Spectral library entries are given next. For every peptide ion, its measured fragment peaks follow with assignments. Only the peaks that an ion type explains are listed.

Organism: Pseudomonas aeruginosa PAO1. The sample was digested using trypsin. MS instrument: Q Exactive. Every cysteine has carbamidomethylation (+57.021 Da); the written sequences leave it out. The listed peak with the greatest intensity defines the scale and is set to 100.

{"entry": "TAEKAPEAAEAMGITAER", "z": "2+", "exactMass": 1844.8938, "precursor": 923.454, "mzs": [145.097,173.092,240.134,258.145,302.133,311.171,329.182,430.229,473.272,483.255,501.266,646.357,673.323,777.388,848.428,977.475,1048.512,1119.548,1345.642,1416.672], "intensities": [2,6,12,6,7,3,6,10,3,13,35,2,2,3,3,6,6,6,100,24], "label": ["a2","b2","internal EK-H2O","internal EK","b3","internal AEK-H2O","internal AEK","b4","a5","b5-H2O","b5","y6","y13++","y7","y8","y9","y10","y11","y13","y14"]}
Confidence: confident, 99%

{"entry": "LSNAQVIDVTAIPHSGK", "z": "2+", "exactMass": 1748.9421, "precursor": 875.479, "mzs": [158.093,186.088,200.103,201.123,235.119,273.119,291.167,297.156,314.146,315.165,322.150,358.210,386.202,401.176,428.225,496.252,497.236,507.267,514.263,525.278,595.326,596.303,613.331,638.363,709.394,810.444,841.448,909.517,1024.539,1137.628,1236.694,1347.718,1364.749], "intensities": [2,2,3,2,10,3,14,2,6,10,3,3,12,5,6,2,3,11,10,100,5,11,14,7,10,17,2,10,20,34,25,6,7], "label": ["internal NA-CO","internal NA","internal AQ","b2","internal PH","internal SNA","y3","b3-H2O","internal NAQ","b3","internal PHS","a4","b4","internal SNAQ","y4","b5-H2O","b5-NH3","y5-H2O","b5","y5","b6-H2O","b6-NH3","b6","y6","y7","y8","b8","y9","y10","y11","y12","y13-NH3","y13"]}
Confidence: confident, 99%

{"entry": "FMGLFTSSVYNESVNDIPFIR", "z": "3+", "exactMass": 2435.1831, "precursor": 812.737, "mzs": [175.119,244.093,245.128,251.121,266.664,278.112,279.116,318.182,336.136,421.226,449.222,515.297,532.324,568.290,596.285,645.406,760.436,857.454,874.477,952.464,973.546,1043.559,1060.575,1189.622,1449.704,1466.724], "intensities": [22,5,4,17,4,4,12,6,16,6,5,10,100,4,4,43,24,5,64,6,23,4,22,4,4,4], "label": ["y1","internal NE","internal PF","a2","y4++","internal YN","b2","internal GLF","b3","a4","b4","y4-NH3","y4","a5","b5","y5","y6","y7-NH3","y7","b9-H2O","y8","y9-NH3","y9","y10","y12-NH3","y12"]}
Confidence: confident, 99%

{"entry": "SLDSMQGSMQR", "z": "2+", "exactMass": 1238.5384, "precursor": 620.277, "mzs": [86.097,104.053,173.129,175.119,201.123,203.066,260.106,303.177,316.150,385.172,403.182,434.220,516.210,521.252,578.272,688.325,689.305,706.331,837.372,907.383,924.403,1021.421,1022.407,1039.430], "intensities": [14,8,100,13,36,6,2,6,17,8,8,7,2,10,53,2,11,46,21,4,36,5,6,56], "label": ["L/I immonium","M immonium","a2","y1","b2","internal DS","internal MQ","y2","b3","b4-H2O","b4","y3","b5-H2O","y4","y5","y6-H2O","y6-NH3","y6","y7","y8-NH3","y8","y9-H2O","y9-NH3","y9"]}
Confidence: confident, 99%